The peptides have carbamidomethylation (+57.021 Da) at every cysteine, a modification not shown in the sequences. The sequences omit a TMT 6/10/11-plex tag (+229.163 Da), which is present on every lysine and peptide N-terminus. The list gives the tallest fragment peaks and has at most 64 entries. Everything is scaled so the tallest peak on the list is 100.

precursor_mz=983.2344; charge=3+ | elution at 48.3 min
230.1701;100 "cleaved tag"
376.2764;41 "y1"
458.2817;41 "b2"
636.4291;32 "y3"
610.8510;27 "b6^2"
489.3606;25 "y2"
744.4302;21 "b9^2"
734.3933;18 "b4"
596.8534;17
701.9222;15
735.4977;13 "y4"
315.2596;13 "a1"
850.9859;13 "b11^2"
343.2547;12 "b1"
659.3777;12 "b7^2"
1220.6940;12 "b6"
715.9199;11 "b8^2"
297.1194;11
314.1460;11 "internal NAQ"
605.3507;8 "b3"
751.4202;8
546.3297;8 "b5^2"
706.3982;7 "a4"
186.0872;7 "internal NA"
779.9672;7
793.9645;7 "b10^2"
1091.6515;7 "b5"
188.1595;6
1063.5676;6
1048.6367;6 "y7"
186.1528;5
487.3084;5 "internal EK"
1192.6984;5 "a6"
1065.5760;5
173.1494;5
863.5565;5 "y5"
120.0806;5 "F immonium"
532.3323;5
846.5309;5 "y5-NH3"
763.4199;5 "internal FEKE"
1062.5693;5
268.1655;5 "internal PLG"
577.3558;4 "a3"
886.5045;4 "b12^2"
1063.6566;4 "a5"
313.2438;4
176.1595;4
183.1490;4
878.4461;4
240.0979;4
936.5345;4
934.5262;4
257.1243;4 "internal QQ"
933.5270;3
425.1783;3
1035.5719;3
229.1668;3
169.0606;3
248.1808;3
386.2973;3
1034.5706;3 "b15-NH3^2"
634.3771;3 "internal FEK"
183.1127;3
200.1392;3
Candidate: IDFEKEPLGVNAQGQQVFLK, confident, 99%
Chemical formula: C127[13C]12H222N29[15N]3O37 | Theoretical neutral mass: 2946.6787 Da | Precursor error: +0.9 ppm | Share of listed intensity explained: 77% | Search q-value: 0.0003 | Protein match: Cytoplasmic aconitate hydratase (Aco1, Q63270) | Protein positions: 568-587 | Taxon: Rattus norvegicus | Neutral mass: 2946.681 Da | Order not fixed by the main ion series: G14-Q15

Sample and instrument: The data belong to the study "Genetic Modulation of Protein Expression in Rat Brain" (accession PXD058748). Species: Rattus norvegicus. Conditions of this sample: material: whole brain. Proteins were subjected to digestion with trypsin. For these measurements the instrument was Orbitrap Fusion and fragmentation was done by HCD.